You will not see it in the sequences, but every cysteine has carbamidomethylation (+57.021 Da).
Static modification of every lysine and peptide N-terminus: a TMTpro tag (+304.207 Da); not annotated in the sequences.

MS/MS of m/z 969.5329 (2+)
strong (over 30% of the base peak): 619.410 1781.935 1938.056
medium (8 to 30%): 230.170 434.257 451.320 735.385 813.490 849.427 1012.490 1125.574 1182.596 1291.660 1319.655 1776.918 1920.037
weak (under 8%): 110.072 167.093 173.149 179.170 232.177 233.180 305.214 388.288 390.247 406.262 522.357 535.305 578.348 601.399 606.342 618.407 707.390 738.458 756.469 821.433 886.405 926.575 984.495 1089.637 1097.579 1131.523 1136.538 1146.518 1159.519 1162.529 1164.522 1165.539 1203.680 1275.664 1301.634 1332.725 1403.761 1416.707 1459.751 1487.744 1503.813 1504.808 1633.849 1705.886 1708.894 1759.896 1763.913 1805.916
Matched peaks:
451.320  y1
522.357  y2
619.410  y3
756.469  y4
813.490  y5
926.575  y6
1089.637  y7
1203.680  y8
1332.725  y9
1403.761  y10
1504.808  y11
434.257  b1
535.305  b2
606.342  b3
735.385  b4
849.427  b5
1012.490  b6
1125.574  b7
1182.596  b8
1319.655  b9
1416.707  b10
1487.744  b11
601.399  y3-H2O
738.458  y4-H2O
1301.634  b9-H2O
406.262  a1
578.348  a3
707.390  a4
821.433  a5
984.495  a6
1097.579  a7
1291.660  a9
1459.751  a11
1938.056  p
110.072  Imm-H
305.214  cleaved tag
Assignment: ETAENYLGHPAK (prob. 99%)
Precursor mass error: +0.5 ppm
Matched intensity: 78%
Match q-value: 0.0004
Species: Python bivittatus
Order taken from the database: none

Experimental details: The biological material was derived from Python bivittatus. Experimental condition: material: heart ventricle tissue; mixed: pooled feeding timepoints (TMT multiplex). Proteins were digested with trypsin. The mass spectrometer used for acquisition was Q Exactive HF-X. Fragments with a clear isotope pattern were recalculated as singly charged ions.